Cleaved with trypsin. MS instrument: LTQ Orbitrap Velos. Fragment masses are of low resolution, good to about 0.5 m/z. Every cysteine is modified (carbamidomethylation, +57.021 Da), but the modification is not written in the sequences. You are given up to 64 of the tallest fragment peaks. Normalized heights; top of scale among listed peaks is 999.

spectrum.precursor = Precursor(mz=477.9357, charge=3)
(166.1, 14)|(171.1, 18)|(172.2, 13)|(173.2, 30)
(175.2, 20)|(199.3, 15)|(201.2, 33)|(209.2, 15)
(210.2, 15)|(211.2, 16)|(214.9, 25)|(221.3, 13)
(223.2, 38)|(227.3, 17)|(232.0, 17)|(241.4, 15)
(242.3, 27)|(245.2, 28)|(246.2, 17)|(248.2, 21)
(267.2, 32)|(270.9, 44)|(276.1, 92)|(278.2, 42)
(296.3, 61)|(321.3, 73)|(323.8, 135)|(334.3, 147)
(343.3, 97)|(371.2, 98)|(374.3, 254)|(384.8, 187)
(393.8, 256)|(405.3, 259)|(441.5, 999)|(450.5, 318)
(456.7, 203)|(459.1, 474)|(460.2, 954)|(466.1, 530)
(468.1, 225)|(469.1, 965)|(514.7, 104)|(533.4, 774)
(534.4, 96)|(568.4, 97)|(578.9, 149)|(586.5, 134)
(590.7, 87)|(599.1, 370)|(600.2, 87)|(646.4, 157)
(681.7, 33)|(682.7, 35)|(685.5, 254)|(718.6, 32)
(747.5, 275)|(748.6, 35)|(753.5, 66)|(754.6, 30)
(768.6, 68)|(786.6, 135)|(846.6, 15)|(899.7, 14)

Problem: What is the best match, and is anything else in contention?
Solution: RLSGATVTIQETR
Confidence in the match: firm, 99%

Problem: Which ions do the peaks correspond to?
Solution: 441.5 [b9-H2O++] | 533.4 [y4+] | 450.5 [b9++] | 747.5 [y6+] | 405.3 [y3+] | 393.8 [b8++] | 374.3 [y6++] | 685.5 [b7+] | 646.4 [y5+] | 578.9 [b11++] | 334.3 [b7-H2O++] | 323.8 [y5++] | 786.6 [b8+] | 586.5 [b6+] | 514.7 [b10++] | 568.4 [b6-H2O+] | 343.3 [b7++] | 534.4 [y4+ M+1] | 768.6 [b8-H2O+] | 748.6 [y6+ M+1] | 267.2 [y4++] | 242.3 [a2+] | 846.6 [y7+] | 899.7 [b9+]

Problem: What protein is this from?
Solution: Flowering locus K homology domain (FLK, Q9SR13), residues 485 to 497 (shared; other genes: 4).

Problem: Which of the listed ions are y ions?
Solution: y3, y4, y5, y6 and y7.

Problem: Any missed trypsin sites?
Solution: Count: 1. Location: after R1.

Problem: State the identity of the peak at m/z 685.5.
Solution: Ion b7+ is the peak at m/z 685.5: the first 7 residues (RLSGATV), charge 1+.